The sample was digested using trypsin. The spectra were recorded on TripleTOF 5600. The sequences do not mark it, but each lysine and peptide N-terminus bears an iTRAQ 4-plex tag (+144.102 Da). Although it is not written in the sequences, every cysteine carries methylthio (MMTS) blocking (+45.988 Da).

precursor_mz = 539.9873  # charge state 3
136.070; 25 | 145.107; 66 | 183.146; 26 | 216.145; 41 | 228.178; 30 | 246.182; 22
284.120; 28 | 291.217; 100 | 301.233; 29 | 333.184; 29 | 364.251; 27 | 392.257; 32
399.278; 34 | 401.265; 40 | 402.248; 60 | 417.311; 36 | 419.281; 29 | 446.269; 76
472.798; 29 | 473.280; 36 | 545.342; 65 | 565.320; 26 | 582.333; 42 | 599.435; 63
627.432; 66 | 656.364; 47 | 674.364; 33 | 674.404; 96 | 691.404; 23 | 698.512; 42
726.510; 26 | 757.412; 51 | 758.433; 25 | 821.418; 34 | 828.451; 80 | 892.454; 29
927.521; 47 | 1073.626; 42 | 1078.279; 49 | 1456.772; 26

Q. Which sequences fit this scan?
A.
  KPIVAM[Oxidation]EVLASR	0.99

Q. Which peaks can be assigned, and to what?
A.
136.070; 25 unknown | 145.107; 66 unknown | 183.146; 26 unknown | 216.145; 41 unknown | 228.178; 30 unknown | 246.182; 22 unknown
284.120; 28 unknown | 291.217; 100 unknown | 301.233; 29 unknown | 333.184; 29 y3 | 364.251; 27 unknown | 392.257; 32 unknown
399.278; 34 b5(2+) | 401.265; 40 unknown | 402.248; 60 unknown | 417.311; 36 b1 | 419.281; 29 unknown | 446.269; 76 y4
472.798; 29 b6(2+) | 473.280; 36 unknown | 545.342; 65 y5 | 565.320; 26 unknown | 582.333; 42 unknown | 599.435; 63 unknown
627.432; 66 b3 | 656.364; 47 y6-H2O | 674.364; 33 unknown | 674.404; 96 unknown | 691.404; 23 unknown | 698.512; 42 a4
726.510; 26 b4 | 757.412; 51 unknown | 758.433; 25 unknown | 821.418; 34 y7 | 828.451; 80 y8-CH4SO | 892.454; 29 y8
927.521; 47 y9-CH4SO | 1073.626; 42 b7 | 1078.279; 49 unknown | 1456.772; 26 unknown